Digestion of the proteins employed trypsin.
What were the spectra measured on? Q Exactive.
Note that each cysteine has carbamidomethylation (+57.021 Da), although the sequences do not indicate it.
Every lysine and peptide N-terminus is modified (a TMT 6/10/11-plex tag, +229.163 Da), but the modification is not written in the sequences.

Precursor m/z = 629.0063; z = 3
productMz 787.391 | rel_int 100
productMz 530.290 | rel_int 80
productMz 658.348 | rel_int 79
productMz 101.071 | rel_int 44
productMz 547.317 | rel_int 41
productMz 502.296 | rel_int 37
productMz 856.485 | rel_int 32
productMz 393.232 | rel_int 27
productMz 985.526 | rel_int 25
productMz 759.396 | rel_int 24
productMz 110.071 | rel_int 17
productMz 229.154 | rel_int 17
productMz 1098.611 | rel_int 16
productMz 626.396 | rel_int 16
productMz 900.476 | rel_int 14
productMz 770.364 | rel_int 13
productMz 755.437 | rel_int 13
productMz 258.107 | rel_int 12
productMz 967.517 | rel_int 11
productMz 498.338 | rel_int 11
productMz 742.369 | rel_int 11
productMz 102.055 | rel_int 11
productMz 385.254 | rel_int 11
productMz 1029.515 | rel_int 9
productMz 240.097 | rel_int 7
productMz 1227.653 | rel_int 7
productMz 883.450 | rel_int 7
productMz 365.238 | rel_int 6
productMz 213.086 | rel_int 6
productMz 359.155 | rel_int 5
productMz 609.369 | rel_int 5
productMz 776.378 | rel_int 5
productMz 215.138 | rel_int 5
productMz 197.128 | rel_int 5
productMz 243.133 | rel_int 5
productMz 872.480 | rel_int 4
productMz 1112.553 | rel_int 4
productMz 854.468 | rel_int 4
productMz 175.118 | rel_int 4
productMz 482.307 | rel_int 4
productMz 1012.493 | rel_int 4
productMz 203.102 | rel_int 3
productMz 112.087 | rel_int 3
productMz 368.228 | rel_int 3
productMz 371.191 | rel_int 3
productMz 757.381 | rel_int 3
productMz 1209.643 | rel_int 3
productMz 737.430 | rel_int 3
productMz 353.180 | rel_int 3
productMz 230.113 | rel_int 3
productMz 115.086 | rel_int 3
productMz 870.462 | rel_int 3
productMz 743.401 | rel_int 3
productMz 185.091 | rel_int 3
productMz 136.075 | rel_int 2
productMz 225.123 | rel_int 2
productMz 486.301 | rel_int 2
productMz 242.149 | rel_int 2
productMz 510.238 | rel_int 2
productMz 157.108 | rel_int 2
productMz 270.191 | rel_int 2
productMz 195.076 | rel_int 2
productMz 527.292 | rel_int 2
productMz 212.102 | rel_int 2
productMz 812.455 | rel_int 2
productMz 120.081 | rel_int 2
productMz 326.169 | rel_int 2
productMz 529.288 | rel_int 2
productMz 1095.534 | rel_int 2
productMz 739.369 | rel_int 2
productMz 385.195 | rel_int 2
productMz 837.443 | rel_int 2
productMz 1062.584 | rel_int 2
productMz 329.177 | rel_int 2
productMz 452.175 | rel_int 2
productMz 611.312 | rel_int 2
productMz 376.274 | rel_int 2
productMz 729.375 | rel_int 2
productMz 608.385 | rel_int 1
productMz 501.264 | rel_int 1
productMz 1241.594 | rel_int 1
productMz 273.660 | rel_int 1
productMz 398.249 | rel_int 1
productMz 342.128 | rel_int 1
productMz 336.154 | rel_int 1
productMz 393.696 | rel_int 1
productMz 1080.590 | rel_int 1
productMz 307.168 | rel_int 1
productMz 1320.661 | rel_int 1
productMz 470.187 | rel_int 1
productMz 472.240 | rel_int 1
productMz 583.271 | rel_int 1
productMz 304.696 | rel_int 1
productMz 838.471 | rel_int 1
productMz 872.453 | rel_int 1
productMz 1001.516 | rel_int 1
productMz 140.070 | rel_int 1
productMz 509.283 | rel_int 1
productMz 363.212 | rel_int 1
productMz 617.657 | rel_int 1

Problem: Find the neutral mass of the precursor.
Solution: By the relation M = (m/z − 1.00728) × 3, M is 1883.997 Da.

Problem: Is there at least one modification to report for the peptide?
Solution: Negative.

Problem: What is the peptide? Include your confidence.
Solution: YHQELETEQLRPL, probability 0.99

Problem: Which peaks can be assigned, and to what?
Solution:
229.15  y2
385.25  y3
498.34  y4
626.40  y5
755.44  y6
856.49  y7
985.53  y8
1098.61  y9
1227.65  y10
393.23  b1
530.29  b2
658.35  b3
787.39  b4
900.48  b5
1029.52  b6
368.23  y3-NH3
609.37  y5-NH3
737.43  y6-H2O
838.47  y7-H2O
967.52  y8-H2O
1209.64  y10-H2O
770.36  b4-NH3
385.20  b4-H2O++
883.45  b5-NH3
1012.49  b6-NH3
1112.55  b7-H2O
1241.59  b8-H2O
742.37  b10-NH3++
365.24  a1
502.30  a2
759.40  a4
872.48  a5
1001.52  a6
215.14  int(EL-CO)
225.12  int(EL-H2O)
230.11  int(QE-CO)
240.10  int(QE-H2O)
242.15  int(QL)
243.13  int(EL)
258.11  int(QE)
270.19  int(LR)
353.18  int(QEL-H2O)
359.16  int(TEQ)
371.19  int(QEL)
398.25  int(QLR)
472.24  int(TEQL)
527.29  int(EQLR)
101.07  imm Q
102.06  imm E
110.07  imm H
112.09  imm R-NH3
136.08  imm Y

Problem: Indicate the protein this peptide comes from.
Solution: Choline/carnitine acyltransferase domain-containing protein (NEMVEDRAFT_v1g244361, A7SCT1), residues 286 to 298.

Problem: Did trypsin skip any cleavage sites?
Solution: Zero missed sites.